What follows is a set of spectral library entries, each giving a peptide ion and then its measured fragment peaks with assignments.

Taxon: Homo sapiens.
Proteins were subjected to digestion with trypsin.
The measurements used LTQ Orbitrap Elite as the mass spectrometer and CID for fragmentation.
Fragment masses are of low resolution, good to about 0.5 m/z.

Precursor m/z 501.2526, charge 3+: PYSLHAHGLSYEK
233.1: 16 a2
234.3: 4
261.2: 5 b2
321.3: 5
358.8: 5
362.2: 7
389.9: 13
403.8: 11 b7++
406.4: 5
417.1: 20 y7++
418.1: 6
420.3: 4
431.2: 7
432.3: 5
435.5: 5
436.9: 7
449.8: 6
452.8: 5
461.6: 6
463.0: 6
465.9: 10
474.8: 5
514.3: 7
517.3: 4
521.4: 5 y9++
522.3: 5
523.3: 10 b10-H2O++
525.9: 4
527.1: 5
529.3: 5
546.3: 4
550.6: 5
561.4: 6
566.1: 4
567.2: 6
572.2: 10
587.4: 6
595.4: 12
597.0: 11
599.9: 4
601.2: 5
610.0: 5
611.3: 11
613.9: 18 b11++
614.7: 6
621.6: 100 y11++
622.4: 17
624.2: 7
629.8: 5
630.9: 4
634.4: 4
639.2: 4
640.4: 4
646.2: 7
669.5: 9 b6 or b12-H2O++
678.6: 20 b12++
679.2: 5
682.0: 5
688.0: 4
694.2: 21
696.3: 18 y6
703.2: 58 y12++
703.9: 12
904.5: 4 y8
Confidence in the match: very strong